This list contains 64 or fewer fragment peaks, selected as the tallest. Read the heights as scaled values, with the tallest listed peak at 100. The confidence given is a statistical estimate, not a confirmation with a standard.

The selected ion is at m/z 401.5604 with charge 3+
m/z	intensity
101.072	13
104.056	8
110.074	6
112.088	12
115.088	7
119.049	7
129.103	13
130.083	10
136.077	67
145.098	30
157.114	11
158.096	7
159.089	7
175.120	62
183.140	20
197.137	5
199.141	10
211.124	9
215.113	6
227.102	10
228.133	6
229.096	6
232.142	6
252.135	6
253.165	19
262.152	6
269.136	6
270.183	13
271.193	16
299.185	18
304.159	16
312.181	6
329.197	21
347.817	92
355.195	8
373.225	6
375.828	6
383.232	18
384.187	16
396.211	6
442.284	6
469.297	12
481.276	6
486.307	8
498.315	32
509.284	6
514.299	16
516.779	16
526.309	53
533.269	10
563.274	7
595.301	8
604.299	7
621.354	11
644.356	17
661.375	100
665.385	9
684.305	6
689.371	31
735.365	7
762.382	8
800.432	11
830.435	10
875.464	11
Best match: RAALGGYLPER
Confidence: 0.99
Monoisotopic mass: 1201.6568 Da
Mass error: +2.2 ppm
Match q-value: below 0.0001
From protein: Pyruvate dehydrogenase E1 component (aceE, Q8NNF6)
Observed mass: 1201.659 Da
Order taken from the database: R1-A3, L8-P9
Fragment assignments: 175.120 (y1) | 304.159 (y2) | 514.299 (y4) | 396.211 (y7(2+)) | 299.185 (b3) | 469.297 (b5) | 526.309 (b6) | 689.371 (b7) | 384.187 (y3-NH3) | 509.284 (b6-NH3) | 271.193 (a3) | 498.315 (a6) | 228.133 (internal-LGG) | 112.088 (imm. R-NH3) | 136.077 (imm. Y)

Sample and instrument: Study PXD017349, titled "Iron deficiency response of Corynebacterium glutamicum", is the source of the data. In terms of species, the sample is from Corynebacterium glutamicum ATCC 13032. Conditions of this sample: strain: ATCC 13032; genotype: wild type; material: cells; medium: glucose minimal medium; time: late exponential phase; treatment: regular iron; dose: 36 µM iron. The peptides come from proteins digested with trypsin. Recorded on TripleTOF 6600.